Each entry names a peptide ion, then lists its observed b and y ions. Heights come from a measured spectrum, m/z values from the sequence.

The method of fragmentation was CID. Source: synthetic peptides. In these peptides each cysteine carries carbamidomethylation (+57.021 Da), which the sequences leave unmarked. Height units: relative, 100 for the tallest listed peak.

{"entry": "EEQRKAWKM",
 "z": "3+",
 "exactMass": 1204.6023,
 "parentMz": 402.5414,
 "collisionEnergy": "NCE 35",
 "mz_values": [150.058, 259.092, 268.138, 332.186, 371.696, 410.237, 464.233, 474.266, 528.783, 535.270, 538.787],
 "intensity_values": [16, 2, 4, 2, 4, 4, 16, 20, 100, 7, 22],
 "assignment": ["y1+", "b2+", "y4++", "y5++", "b6++", "y6++", "y3+", "y7++", "b8++", "y4+", "y8++"]}

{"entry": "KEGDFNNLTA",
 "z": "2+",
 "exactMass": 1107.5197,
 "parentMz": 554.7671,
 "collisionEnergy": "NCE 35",
 "mz_values": [191.103, 304.187, 403.177, 418.230, 430.193, 459.719, 510.243, 532.273, 577.262, 679.341, 691.305, 805.348, 851.389, 918.432, 1019.479],
 "intensity_values": [18, 2, 3, 1, 4, 15, 100, 4, 4, 2, 4, 8, 1, 58, 2],
 "assignment": ["y2+", "y3+", "b7++", "y4+", "b4+", "b8++", "b9++", "y5+", "b5+", "y6+", "b6+", "b7+", "y8+", "b8+", "b9+"]}

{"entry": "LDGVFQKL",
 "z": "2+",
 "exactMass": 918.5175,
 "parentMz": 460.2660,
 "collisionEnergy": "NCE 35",
 "mz_values": [229.118, 260.197, 286.140, 346.211, 385.208, 388.255, 394.719, 403.724, 532.277, 535.324, 634.392, 660.335, 691.414, 788.430, 806.441],
 "intensity_values": [28, 17, 9, 1, 28, 11, 7, 8, 5, 100, 5, 11, 69, 15, 14],
 "assignment": ["b2+", "y2+", "b3+", "y6++", "b4+", "y3+", "b7++", "y7++", "b5+", "y4+", "y5+", "b6+", "y6+", "b7+", "y7+"]}

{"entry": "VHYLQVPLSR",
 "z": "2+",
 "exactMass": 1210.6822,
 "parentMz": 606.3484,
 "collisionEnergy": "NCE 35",
 "mz_values": [237.135, 375.235, 400.198, 472.288, 513.282, 556.814, 571.356, 641.341, 699.415, 740.409, 812.499, 975.562],
 "intensity_values": [35, 1, 33, 33, 12, 33, 18, 12, 28, 28, 42, 100],
 "assignment": ["b2+", "y3+", "b3+", "y4+", "b4+", "y9++", "y5+", "b5+", "y6+", "b6+", "y7+", "y8+"]}

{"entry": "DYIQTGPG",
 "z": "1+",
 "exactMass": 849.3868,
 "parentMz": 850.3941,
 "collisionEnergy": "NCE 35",
 "mz_values": [279.098, 331.161, 392.182, 459.220, 520.240, 572.304, 621.288, 678.309, 775.362],
 "intensity_values": [5, 5, 10, 19, 11, 9, 46, 100, 2],
 "assignment": ["b2+", "y4+", "b3+", "y5+", "b4+", "y6+", "b5+", "b6+", "b7+"]}

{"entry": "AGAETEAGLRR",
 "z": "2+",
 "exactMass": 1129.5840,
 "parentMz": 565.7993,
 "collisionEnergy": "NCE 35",
 "mz_values": [175.119, 200.103, 286.685, 329.146, 331.220, 351.206, 401.730, 430.193, 444.304, 466.251, 478.743, 501.326, 530.281, 559.236, 572.363, 630.273, 687.294, 701.405, 800.378, 802.453, 931.496, 956.480, 1002.533],
 "intensity_values": [23, 7, 29, 9, 3, 4, 100, 6, 6, 13, 3, 34, 22, 3, 22, 6, 3, 6, 3, 8, 2, 64, 1],
 "assignment": ["y1+", "b3+", "y5++", "b4+", "y2+", "y6++", "y7++", "b5+", "y3+", "y8++", "b10++", "y4+", "y10++", "b6+", "y5+", "b7+", "b8+", "y6+", "b9+", "y7+", "y8+", "b10+", "y9+"]}

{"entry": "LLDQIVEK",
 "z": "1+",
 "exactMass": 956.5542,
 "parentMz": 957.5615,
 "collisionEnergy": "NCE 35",
 "mz_values": [276.155, 342.202, 375.224, 470.261, 488.308, 583.345, 616.366, 682.413, 731.393, 811.456, 844.477],
 "intensity_values": [2, 36, 47, 86, 33, 81, 100, 64, 66, 58, 8],
 "assignment": ["y2+", "b3+", "y3+", "b4+", "y4+", "b5+", "y5+", "b6+", "y6+", "b7+", "y7+"]}

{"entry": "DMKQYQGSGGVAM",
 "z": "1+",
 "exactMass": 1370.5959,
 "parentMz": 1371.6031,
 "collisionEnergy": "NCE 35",
 "mz_values": [503.228, 521.239, 578.260, 666.292, 706.319, 794.350, 851.372, 869.382, 938.404, 995.425, 997.441, 1052.447, 1125.536, 1151.515, 1222.552, 1256.576],
 "intensity_values": [7, 2, 5, 7, 14, 21, 13, 24, 12, 9, 11, 10, 37, 95, 94, 100],
 "assignment": ["b4+", "y6+", "y7+", "b5+", "y8+", "b6+", "b7+", "y9+", "b8+", "b9+", "y10+", "b10+", "y11+", "b11+", "b12+", "y12+"]}

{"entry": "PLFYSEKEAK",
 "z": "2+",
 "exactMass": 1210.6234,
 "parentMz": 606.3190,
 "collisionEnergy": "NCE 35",
 "mz_values": [211.144, 218.150, 347.193, 358.213, 475.287, 497.748, 501.251, 521.276, 533.266, 557.793, 691.362, 737.350, 854.425, 865.445, 994.488, 1001.494, 1065.525, 1114.578],
 "intensity_values": [24, 19, 4, 18, 15, 1, 33, 8, 3, 21, 32, 8, 51, 7, 45, 100, 15, 7],
 "assignment": ["b2+", "y2+", "y3+", "b3+", "y4+", "b8++", "y8++", "b4+", "b9++", "y9++", "y6+", "b6+", "y7+", "b7+", "b8+", "y8+", "b9+", "y9+"]}

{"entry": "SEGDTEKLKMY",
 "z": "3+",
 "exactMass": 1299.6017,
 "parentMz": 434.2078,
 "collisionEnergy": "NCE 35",
 "mz_values": [182.081, 217.082, 456.747, 542.771, 607.292],
 "intensity_values": [1, 10, 5, 100, 3],
 "assignment": ["y1+", "b2+", "y7++", "y9++", "y10++"]}